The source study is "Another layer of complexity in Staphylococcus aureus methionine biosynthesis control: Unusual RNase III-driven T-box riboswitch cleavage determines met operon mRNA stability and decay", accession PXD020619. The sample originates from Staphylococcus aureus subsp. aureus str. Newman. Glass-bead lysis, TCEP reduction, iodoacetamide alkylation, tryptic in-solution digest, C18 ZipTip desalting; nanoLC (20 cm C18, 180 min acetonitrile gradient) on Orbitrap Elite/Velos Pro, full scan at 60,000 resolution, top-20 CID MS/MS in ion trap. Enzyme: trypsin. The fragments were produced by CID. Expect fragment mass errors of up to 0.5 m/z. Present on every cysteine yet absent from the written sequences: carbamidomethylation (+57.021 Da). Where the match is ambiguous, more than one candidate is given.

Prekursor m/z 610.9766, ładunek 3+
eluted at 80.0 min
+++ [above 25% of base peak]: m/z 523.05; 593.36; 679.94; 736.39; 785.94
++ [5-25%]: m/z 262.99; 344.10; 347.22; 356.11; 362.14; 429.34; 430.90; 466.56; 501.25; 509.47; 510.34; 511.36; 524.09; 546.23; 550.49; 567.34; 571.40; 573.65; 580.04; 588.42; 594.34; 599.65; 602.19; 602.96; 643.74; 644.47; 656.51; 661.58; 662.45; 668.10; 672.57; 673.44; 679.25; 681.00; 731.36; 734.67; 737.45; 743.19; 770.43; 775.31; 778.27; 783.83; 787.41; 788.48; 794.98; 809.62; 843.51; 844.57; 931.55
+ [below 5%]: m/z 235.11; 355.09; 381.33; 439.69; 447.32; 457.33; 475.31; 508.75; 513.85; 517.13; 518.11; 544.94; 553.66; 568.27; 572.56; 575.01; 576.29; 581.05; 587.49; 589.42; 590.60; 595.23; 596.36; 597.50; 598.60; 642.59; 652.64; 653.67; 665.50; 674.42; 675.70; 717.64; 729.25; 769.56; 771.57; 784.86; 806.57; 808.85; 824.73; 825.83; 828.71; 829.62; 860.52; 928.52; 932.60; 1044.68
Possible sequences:
1) YNRPSIEALNYYATR - very strong
Mods: none
Elemental formula: C82H123N23O25
Backbone bonds with an ion: 7 of 14
Protein: N-acetyltransferase family protein (NWMN_2596, A0A0H3KAT2)
Protein positions: 17-31
Species: Staphylococcus aureus
Observed mass: 1829.908 Da
Residues the ladder does not order: Y1-I6, A13-R15
Explained peaks:
* 347.22 = y3
* 466.56 = b8²⁺
* 510.34 = y4
* 511.36 = y4+i
* 523.05 = b9²⁺
* 580.04 = b10²⁺
* 661.58 = b11²⁺
* 673.44 = y5
* 674.42 = y5+i
* 731.36 = b6
* 743.19 = b12²⁺
* 770.43 = y6-NH3
* 771.57 = y6-NH3+i
* 787.41 = y6
* 788.48 = y6+i
* 860.52 = b7
* 931.55 = b8
* 932.60 = b8+i
* 1044.68 = b9